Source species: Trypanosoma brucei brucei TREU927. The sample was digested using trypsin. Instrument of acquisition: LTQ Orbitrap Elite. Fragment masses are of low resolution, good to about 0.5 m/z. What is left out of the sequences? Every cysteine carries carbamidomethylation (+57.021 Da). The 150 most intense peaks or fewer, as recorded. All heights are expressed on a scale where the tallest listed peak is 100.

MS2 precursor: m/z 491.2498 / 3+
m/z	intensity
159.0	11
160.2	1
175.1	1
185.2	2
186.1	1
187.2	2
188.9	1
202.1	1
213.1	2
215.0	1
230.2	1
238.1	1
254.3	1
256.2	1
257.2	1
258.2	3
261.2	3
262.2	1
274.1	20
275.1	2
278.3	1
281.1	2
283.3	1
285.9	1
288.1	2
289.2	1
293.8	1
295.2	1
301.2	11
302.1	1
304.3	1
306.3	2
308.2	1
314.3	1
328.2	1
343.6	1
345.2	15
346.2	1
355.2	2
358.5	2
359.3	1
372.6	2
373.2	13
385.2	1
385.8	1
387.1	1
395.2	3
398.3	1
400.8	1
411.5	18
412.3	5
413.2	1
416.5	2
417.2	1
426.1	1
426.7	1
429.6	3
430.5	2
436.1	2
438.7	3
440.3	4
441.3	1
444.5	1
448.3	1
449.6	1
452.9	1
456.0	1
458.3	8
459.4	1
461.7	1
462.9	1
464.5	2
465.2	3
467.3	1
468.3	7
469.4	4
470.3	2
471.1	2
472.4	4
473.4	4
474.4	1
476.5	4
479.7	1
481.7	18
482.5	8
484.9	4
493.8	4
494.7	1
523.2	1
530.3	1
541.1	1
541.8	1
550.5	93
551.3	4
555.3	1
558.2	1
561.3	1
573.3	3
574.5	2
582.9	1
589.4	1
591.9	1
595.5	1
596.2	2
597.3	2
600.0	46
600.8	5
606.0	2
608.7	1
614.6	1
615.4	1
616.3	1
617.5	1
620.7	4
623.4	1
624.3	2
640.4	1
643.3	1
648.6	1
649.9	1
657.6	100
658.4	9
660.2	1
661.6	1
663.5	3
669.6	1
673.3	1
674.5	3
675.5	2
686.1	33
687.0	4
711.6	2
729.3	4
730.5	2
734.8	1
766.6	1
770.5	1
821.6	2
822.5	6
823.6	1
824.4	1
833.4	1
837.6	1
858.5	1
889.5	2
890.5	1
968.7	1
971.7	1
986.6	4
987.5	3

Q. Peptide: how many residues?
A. Peptide length = 13 residues.

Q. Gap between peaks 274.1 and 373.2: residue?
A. They sit 99.1 apart, and that matches valine (V) (residue mass 99.1).

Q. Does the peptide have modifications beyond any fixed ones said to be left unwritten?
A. None.

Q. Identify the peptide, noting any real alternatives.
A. TGDVIPCNWKPGK
Probability: 99%

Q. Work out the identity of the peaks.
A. 657.6 [y11^2], 550.5 [y9^2], 600.0 [y10^2], 686.1 [y12^2], 274.1 [b3], 345.2 [a4], 373.2 [b4], 301.2 [y3], 458.3 [a5], 468.3 [b5-H2O], 986.6 [y8], 493.8 [y8^2], 729.3 [y6], 663.5 [b12^2], 597.3 [y5-H2O]

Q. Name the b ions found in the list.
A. b3, b4 and b12.

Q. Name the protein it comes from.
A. thioredoxin-dependent peroxiredoxin (Tb08.26N11.460, D6XKT6), residues 198 to 210.

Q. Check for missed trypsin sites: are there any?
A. No, none.